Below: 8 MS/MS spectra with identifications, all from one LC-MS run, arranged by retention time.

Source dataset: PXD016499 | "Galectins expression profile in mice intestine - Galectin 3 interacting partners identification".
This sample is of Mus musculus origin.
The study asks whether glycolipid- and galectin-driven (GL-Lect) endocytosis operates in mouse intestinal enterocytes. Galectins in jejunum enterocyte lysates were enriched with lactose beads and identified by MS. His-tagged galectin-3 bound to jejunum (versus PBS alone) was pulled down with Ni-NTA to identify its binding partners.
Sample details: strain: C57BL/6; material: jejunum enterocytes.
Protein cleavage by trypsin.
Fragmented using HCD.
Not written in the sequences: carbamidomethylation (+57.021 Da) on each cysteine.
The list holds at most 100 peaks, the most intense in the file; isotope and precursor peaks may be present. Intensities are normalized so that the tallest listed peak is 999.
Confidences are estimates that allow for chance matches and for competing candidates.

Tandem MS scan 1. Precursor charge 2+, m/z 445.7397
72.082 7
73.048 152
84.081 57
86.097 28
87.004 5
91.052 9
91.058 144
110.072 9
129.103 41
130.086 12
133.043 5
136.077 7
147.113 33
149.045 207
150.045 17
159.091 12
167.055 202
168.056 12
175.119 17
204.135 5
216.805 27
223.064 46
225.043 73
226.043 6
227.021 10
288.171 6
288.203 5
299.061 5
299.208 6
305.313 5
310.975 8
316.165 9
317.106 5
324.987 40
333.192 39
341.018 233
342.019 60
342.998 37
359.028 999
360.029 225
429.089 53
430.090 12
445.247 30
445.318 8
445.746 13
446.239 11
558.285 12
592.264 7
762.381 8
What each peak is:
| m/z | ion |
|---|---|
| 147.11 | y1 +K |
| 333.19 | y2 +W |
| 592.26 | y5 +SGD |
| 762.38 | y7 +GI |
| 299.21 | b3 +KGI |
| 558.29 | b6 +SGD |
| 129.10 | y1-18 |
| 130.09 | y1-17 |
| 316.17 | y2-17 |
| 84.08 | K-17 immonium |
| 86.10 | L/I immonium |
| 159.09 | W immonium |
Peptide candidates: {"KGISGDWK": 0.90}
Error: -1.0 ppm; Intensity explained: 9%; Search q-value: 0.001; Order not shown by the fragments: G2-I3, S4-D6

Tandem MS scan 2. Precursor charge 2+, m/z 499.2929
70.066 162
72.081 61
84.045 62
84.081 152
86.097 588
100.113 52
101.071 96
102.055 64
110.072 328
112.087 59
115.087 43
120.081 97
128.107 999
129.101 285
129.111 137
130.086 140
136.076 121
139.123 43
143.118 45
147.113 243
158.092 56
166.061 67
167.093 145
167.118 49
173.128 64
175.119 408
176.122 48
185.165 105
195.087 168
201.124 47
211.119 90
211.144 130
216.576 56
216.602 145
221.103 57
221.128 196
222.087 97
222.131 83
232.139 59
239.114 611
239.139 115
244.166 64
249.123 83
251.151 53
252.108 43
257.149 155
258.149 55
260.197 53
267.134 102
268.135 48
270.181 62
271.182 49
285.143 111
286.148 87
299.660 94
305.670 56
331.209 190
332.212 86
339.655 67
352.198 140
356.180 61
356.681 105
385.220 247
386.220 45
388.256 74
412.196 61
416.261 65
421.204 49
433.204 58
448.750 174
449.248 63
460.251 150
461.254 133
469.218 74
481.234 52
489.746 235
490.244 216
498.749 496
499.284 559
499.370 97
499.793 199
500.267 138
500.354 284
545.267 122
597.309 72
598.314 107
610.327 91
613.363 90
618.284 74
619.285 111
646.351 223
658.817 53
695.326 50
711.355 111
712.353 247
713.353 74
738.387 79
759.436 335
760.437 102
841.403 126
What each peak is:
| m/z | ion |
|---|---|
| 147.11 | y1 +K |
| 260.20 | y2 +I |
| 388.26 | y3 +Q |
| 613.36 | y5 +PQ |
| 385.22 | b3 +RLD |
| 610.33 | b5 +PQ |
| 305.67 | b5^2 |
| 738.39 | b6 +Q |
| 129.10 | y1-18 |
| 130.09 | y1-17 |
| 70.07 | P immonium |
| 84.05 | Q-17 immonium |
| 84.08 | K-17 immonium |
| 86.10 | L/I immonium |
| 101.07 | Q immonium |
| 112.09 | R-17 immonium |
| 386.22 | b3 isotope |
Peptide candidates: {"RLDPQQIK": 0.85}
Error: -0.4 ppm; Intensity explained: 18%; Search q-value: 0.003; Organism: Mus musculus; Order not shown by the fragments: R1-D3, P4-Q5

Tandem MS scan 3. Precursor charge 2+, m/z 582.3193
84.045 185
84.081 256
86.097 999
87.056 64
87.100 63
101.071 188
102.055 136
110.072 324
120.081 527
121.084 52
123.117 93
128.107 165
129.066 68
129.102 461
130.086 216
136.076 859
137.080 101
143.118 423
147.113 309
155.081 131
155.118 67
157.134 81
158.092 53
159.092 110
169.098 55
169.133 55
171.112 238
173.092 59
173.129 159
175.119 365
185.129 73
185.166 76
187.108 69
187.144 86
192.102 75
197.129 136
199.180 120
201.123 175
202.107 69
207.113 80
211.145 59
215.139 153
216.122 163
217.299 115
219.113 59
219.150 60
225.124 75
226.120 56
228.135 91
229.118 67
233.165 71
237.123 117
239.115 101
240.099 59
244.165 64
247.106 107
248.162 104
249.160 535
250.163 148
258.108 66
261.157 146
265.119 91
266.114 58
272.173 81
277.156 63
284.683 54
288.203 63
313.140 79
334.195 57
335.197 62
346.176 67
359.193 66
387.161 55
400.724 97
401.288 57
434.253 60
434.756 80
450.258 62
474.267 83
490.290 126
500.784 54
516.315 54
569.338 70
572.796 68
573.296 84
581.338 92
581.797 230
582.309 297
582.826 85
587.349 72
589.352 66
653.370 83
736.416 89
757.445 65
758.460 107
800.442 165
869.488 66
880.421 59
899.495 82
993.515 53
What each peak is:
| m/z | ion |
|---|---|
| 147.11 | y1 +K |
| 248.16 | y2 +T |
| 490.29 | y4 +LE |
| 589.35 | y5 +V |
| 736.42 | y6 +F |
| 993.52 | y8 +EQ |
| 171.11 | b2 +AV |
| 129.10 | y1-18 |
| 130.09 | y1-17 |
| 359.19 | y3-18 |
| 143.12 | a2 |
| 84.05 | E-18 immonium |
| 84.08 | K-17 immonium |
| 86.10 | L/I immonium |
| 101.07 | Q immonium |
| 102.06 | E immonium |
| 120.08 | F immonium |
| 87.10 | L/I immonium isotope |
| 121.08 | F immonium isotope |
Peptide candidates: {"AVEQFVLETK": 0.90}
Error: +0.6 ppm; Intensity explained: 34%; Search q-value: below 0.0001; Organism: Mus musculus; Order not shown by the fragments: A1-V2, E3-Q4, L7-E8
Probable second peptide in the scan: YTVFHDLIR, 2+, precursor 582.31. Ions: y1 175.12, b2 265.12, y2 288.20, y3 401.29, y4 516.32, y5 653.37, y6 800.44

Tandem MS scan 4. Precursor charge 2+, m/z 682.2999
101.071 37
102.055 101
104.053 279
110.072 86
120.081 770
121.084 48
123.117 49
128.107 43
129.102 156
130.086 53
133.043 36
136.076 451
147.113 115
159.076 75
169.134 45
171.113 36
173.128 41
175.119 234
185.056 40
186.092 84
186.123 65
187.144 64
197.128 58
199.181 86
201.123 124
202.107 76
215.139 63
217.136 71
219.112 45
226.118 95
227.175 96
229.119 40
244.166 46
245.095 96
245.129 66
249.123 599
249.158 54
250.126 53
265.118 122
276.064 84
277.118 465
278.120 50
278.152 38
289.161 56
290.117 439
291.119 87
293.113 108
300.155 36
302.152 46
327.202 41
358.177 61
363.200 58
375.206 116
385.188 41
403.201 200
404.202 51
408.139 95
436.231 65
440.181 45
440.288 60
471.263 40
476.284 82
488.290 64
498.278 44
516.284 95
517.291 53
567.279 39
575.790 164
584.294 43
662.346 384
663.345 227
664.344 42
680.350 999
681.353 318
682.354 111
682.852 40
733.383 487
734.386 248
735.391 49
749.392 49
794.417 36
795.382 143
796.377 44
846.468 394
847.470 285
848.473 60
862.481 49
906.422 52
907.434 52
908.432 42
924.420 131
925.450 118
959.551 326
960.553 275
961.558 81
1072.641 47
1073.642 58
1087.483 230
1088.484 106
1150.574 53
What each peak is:
| m/z | ion |
|---|---|
| 175.12 | y1 +R |
| 289.16 | y2 +N |
| 436.23 | y3 +F |
| 680.35 | y5 +PF |
| 795.38 | y6 +D |
| 924.42 | y7 +E |
| 1087.48 | y8 +Y |
| 277.12 | b2 +FE |
| 440.18 | b3 +Y |
| 249.12 | a2 |
| 408.14 | internal YED |
| 102.06 | E immonium |
| 120.08 | F immonium |
| 136.08 | Y immonium |
| 121.08 | F immonium isotope |
| 250.13 | a2 isotope |
| 278.12 | b2 isotope |
| 681.35 | y5 isotope |
| 682.35 | y5 2nd isotope |
| 1088.48 | y8 isotope |
Peptide candidates: {"FEYEDPFFNR": 0.99}
Error: -2.1 ppm; Intensity explained: 39%; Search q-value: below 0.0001; Organism: Mus musculus; Order not shown by the fragments: F1-E2, P6-F7

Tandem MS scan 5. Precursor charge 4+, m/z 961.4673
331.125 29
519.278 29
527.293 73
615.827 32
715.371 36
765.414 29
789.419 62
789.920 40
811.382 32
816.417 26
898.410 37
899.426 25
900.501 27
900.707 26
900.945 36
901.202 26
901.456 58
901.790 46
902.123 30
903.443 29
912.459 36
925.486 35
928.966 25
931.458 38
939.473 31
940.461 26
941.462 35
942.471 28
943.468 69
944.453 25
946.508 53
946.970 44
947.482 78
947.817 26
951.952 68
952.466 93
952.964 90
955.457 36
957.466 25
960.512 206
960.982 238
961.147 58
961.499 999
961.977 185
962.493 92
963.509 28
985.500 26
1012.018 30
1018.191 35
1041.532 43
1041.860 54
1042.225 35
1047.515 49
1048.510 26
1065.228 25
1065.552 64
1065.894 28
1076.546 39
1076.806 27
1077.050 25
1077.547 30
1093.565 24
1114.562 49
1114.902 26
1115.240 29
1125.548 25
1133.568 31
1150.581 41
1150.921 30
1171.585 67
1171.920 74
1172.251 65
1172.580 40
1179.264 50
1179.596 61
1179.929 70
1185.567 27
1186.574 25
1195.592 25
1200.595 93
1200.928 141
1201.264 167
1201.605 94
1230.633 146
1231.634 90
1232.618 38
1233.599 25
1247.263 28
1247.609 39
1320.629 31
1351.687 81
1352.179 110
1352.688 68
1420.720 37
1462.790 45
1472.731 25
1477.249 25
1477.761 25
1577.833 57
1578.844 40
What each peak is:
| m/z | ion |
|---|---|
| 519.28 | y5 |
| 765.41 | y7 +FV |
| 1076.55 | y10 +DPV |
| 1133.57 | y11 +G |
| 1230.63 | y12 +P |
| 615.83 | y12^2 |
| 1577.83 | y15 +PLH |
| 789.42 | y15^2 |
| 946.51 | y17^2 +WK |
| 1125.55 | y20^2 +DQD |
| 1351.69 | y24^2 |
| 901.46 | y24^3 |
| 1041.53 | y28^3 |
| 1065.23 | y29^3 +A |
| 1171.59 | y32^3 +GDM(ox) |
| 1200.60 | y33^3 +S |
| 331.13 | b3 +NES |
| 1462.79 | y14-18 |
| 789.92 | y15^2 isotope |
| 901.79 | y24^3 isotope |
| 902.12 | y24^3 2nd isotope |
| 1041.86 | y28^3 isotope |
| 1077.55 | y10 isotope |
| 1171.92 | y32^3 isotope |
| 1172.25 | y32^3 2nd isotope |
| 1172.58 | y32^3 3rd isotope |
| 1200.93 | y33^3 isotope |
| 1201.26 | y33^3 2nd isotope |
| 1201.61 | y33^3 3rd isotope |
| 1231.63 | y12 isotope |
| 1352.18 | y24^2 isotope |
| 1352.69 | y24^2 2nd isotope |
| 1578.84 | y15 isotope |
Peptide candidates: {"NESGDM(ox)AAVIHPNLQDQDWKPLHPGDPVFVSLDGK": 0.90}
Error: +0.8 ppm; Intensity explained: 33%; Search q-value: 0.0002; Organism: Mus musculus; Order not shown by the fragments: N1-E2, G4-M6, A8-H11, P12-Q15, D16-D18, W19-K20, P21-H23, D26-V28, F29-V30, S31-K35

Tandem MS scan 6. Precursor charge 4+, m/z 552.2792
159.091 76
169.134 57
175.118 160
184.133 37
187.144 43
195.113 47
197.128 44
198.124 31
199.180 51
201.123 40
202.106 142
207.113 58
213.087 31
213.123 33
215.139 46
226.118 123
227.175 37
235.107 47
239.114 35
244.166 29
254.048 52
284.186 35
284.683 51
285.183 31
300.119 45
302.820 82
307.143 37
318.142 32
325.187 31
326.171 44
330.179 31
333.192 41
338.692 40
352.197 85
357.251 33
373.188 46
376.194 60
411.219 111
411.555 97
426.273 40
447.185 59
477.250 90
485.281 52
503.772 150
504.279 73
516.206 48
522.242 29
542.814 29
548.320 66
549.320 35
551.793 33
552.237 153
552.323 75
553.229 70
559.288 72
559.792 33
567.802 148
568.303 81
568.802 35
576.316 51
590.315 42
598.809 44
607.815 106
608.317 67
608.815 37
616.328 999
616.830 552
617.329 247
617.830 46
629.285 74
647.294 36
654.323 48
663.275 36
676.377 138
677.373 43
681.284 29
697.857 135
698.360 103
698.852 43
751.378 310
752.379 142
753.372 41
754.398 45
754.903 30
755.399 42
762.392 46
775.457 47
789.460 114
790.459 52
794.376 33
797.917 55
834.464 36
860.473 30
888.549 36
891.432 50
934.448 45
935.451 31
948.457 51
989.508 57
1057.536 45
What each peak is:
| m/z | ion |
|---|---|
| 175.12 | y1 +R |
| 503.77 | y7^2 |
| 567.80 | y8^2 +Q |
| 616.33 | y9^2 +P |
| 411.22 | y9^3 |
| 697.86 | y10^2 +Y |
| 754.40 | y11^2 +L |
| 797.92 | y12^2 +S |
| 235.11 | b2 +FS |
| 989.51 | y7-17 |
| 559.29 | y8-17^2 |
| 607.82 | y9-17^2 |
| 447.19 | b4-18 |
| 681.28 | b6-18 |
| 794.38 | b7-18 |
| 207.11 | a2 |
| 373.19 | internal PQF |
| 411.56 | y9^3 isotope |
| 559.79 | y8-17^2 isotope |
| 568.30 | y8^2 isotope |
| 568.80 | y8^2 2nd isotope |
| 608.32 | y9-17^2 isotope |
| 608.82 | y9-17^2 2nd isotope |
| 616.83 | y9^2 isotope |
| 617.33 | y9^2 2nd isotope |
| 617.83 | y9^2 3rd isotope |
| 698.36 | y10^2 isotope |
| 754.90 | y11^2 isotope |
| 755.40 | y11^2 2nd isotope |
Peptide candidates: {"FSETFSLYPQFMFHLRR": 0.99}
Error: +2.1 ppm; Intensity explained: 48%; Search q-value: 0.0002; Organism: Mus musculus; Order not shown by the fragments: F1-S2, E3-F5, F11-R16

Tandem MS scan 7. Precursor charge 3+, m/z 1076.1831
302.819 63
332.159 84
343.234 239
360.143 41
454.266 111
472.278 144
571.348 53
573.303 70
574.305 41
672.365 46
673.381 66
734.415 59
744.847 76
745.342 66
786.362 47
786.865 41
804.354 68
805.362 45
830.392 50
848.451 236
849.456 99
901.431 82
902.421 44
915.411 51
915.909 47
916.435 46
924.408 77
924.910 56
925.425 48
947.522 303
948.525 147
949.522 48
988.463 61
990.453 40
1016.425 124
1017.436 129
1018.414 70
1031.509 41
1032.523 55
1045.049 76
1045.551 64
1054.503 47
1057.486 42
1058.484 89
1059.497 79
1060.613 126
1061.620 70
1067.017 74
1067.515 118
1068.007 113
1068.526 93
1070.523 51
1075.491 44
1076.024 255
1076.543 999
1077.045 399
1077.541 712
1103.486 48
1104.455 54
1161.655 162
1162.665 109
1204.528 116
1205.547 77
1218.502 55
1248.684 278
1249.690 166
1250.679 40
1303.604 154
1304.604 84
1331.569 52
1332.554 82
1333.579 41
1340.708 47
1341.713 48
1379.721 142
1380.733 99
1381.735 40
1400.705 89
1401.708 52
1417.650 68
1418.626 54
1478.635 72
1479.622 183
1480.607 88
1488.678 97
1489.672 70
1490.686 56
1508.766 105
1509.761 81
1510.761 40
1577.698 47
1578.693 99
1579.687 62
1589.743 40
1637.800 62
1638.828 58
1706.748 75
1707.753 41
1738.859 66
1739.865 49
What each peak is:
| m/z | ion |
|---|---|
| 343.23 | y3 +PVK |
| 472.28 | y4 +E |
| 571.35 | y5 +V |
| 734.42 | y6 +Y |
| 848.45 | y7 +N |
| 947.52 | y8 +V |
| 1060.61 | y9 +L |
| 1161.66 | y10 +T |
| 1248.68 | y11 +S |
| 1379.72 | y12 +M |
| 1508.77 | y13 +E |
| 1637.80 | y14 +E |
| 1738.86 | y15 +T |
| 830.39 | b8 |
| 901.43 | b9 +A |
| 988.46 | b10 +S |
| 1204.53 | b12 +SE |
| 1303.60 | b13 +V |
| 1417.65 | b14 +N |
| 1488.68 | b15 +A |
| 744.85 | b15^2 |
| 1589.74 | b16 +T |
| 924.41 | b18^2 +EE |
| 454.27 | y4-18 |
| 1067.52 | y19-18^2 |
| 1057.49 | b11-18 |
| 1058.48 | b11-17 |
| 786.36 | b16-18^2 |
| 915.41 | b18-18^2 |
| 360.14 | internal TEE |
| 745.34 | b15^2 isotope |
| 786.87 | b16-18^2 isotope |
| 849.46 | y7 isotope |
| 915.91 | b18-18^2 isotope |
| 924.91 | b18^2 isotope |
| 948.53 | y8 isotope |
| 949.52 | y8 2nd isotope |
| 1061.62 | y9 isotope |
| 1068.01 | y19-18^2 isotope |
| 1162.67 | y10 isotope |
| 1249.69 | y11 isotope |
| 1304.60 | b13 isotope |
| 1380.73 | y12 isotope |
| 1381.74 | y12 2nd isotope |
| 1489.67 | b15 isotope |
| 1490.69 | b15 2nd isotope |
| 1509.76 | y13 isotope |
| 1510.76 | y13 2nd isotope |
| 1739.87 | y15 isotope |
Peptide candidates: {"KPTTDEGTASSEVNATEEMSTLVNYVEPVK": 0.99}
Error: +1.2 ppm; Intensity explained: 47%; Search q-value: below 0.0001; Organism: Mus musculus; Order not shown by the fragments: K1-T8, S11-E12, P28-K30

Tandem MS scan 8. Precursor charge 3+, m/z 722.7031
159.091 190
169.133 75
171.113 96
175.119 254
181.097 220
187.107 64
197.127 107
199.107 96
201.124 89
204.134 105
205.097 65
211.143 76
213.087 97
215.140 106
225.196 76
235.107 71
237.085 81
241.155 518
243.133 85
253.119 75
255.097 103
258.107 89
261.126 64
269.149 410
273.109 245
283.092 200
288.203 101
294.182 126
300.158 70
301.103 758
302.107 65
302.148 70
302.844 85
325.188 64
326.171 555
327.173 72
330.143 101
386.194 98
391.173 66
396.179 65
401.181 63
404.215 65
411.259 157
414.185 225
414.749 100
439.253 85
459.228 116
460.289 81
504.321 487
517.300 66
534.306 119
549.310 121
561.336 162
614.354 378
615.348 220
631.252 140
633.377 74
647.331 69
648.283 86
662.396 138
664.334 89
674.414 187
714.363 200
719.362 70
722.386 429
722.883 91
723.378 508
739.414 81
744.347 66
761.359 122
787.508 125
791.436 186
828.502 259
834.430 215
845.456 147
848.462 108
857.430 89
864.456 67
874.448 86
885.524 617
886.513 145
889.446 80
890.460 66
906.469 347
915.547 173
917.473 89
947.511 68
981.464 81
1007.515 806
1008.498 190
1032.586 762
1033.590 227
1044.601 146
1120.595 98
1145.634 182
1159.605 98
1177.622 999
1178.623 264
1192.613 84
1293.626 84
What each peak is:
| m/z | ion |
|---|---|
| 204.13 | y2 +GK |
| 404.22 | y4 +AE |
| 517.30 | y5 +L |
| 614.35 | y6 +P |
| 834.43 | y8 +GY |
| 981.46 | y9 +M(ox) |
| 258.11 | b2 +QE |
| 648.28 | b5 +FGW |
| 761.36 | b6 +I |
| 874.45 | b7 +I |
| 187.11 | y2-17 |
| 917.47 | y9-64 |
| 631.25 | b5-17 |
| 744.35 | b6-17 |
| 857.43 | b7-17 |
| 159.09 | W immonium |
Peptide candidates: {"QEFGWIIPTLM(ox)GYPLAEGK": 0.90}
Error: +0.3 ppm; Intensity explained: 11%; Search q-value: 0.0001; Organism: Mus musculus; Order not shown by the fragments: Q1-E2, F3-W5, P8-L10, G12-Y13, A16-E17, G18-K19